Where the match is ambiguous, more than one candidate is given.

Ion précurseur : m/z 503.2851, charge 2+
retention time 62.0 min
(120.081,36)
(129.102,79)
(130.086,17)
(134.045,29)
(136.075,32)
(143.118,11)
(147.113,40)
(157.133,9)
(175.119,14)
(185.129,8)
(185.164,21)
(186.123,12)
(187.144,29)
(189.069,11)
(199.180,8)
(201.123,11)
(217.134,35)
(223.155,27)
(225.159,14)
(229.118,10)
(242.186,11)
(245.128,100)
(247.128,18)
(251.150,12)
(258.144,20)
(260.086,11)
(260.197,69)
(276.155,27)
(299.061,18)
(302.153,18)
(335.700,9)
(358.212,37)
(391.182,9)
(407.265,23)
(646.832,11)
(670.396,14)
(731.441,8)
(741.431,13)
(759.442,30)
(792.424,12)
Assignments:
134.045,y1
225.159,b2-NH3
229.118,y2-H2O
242.186,b2
247.128,y2
335.700,b6-H2O²⁺
670.396,b6-H2O
741.431,b7-H2O
759.442,b7
Possible identities: {"KLLTMTALD": 0.75}

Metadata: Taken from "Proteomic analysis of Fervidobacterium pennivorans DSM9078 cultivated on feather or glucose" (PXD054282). Species of origin: Fervidobacterium pennivorans DSM 9078. Sample conditions: strain: DSM 9078; genome: CP003260. Protease used: trypsin. The mass spectrometer used for acquisition was Orbitrap Exploris 480.